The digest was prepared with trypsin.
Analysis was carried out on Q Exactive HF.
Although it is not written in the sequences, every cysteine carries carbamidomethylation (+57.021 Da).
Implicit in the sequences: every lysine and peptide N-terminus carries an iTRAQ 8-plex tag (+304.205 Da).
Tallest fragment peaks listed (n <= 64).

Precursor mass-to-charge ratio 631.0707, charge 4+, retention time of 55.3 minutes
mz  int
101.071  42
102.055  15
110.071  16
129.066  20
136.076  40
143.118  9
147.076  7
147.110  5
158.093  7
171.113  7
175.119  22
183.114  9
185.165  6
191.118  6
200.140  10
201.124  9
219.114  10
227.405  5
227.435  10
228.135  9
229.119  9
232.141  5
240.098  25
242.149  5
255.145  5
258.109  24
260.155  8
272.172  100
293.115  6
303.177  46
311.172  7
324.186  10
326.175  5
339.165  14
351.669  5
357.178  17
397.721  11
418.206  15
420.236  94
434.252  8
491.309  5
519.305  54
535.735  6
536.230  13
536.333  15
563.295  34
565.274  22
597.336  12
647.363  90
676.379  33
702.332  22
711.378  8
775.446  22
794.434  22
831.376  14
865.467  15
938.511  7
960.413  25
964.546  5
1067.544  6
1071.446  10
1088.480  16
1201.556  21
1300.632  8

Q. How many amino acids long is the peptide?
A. It contains 19 residues.

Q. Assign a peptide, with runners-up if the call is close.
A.
- DVQFAVEQVLQEEHFDAGR	high

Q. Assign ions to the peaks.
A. 101.071: immonium Q; 102.055: immonium E; 110.071: immonium H; 129.066: internal AG; 143.118: internal AV-CO; 158.093: y1-NH3; 171.113: internal AV; 175.119: y1; 191.118: internal FA-CO; 200.140: internal VQ-CO; 201.124: internal VE-CO; 219.114: internal FA; 228.135: internal VQ; 229.119: internal VE; 232.141: y2; 240.098: internal EQ-H2O; 242.149: internal LQ; 258.109: internal EQ; 303.177: y3; 339.165: internal VEQ-H2O; 351.669: y6++; 357.178: internal VEQ; 418.206: y4; 420.236: b1; 491.309: a2; 519.305: b2; 535.735: y9-H2O++; 536.230: y9-NH3++; 565.274: y5; 647.363: b3; 702.332: y6; 794.434: b4; 831.376: y7; 865.467: b5; 960.413: y8; 964.546: b6; 1071.446: y9-NH3; 1088.480: y9; 1201.556: y10; 1300.632: y11

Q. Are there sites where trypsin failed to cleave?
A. Missed sites: 0.

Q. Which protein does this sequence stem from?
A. acylaminoacyl-peptidase (A0A8C2SL01), residues 560 to 578; it is shared, with other genes numbering 1.

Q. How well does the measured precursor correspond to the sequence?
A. Calc. m/z 631.0711, error -0.6 ppm.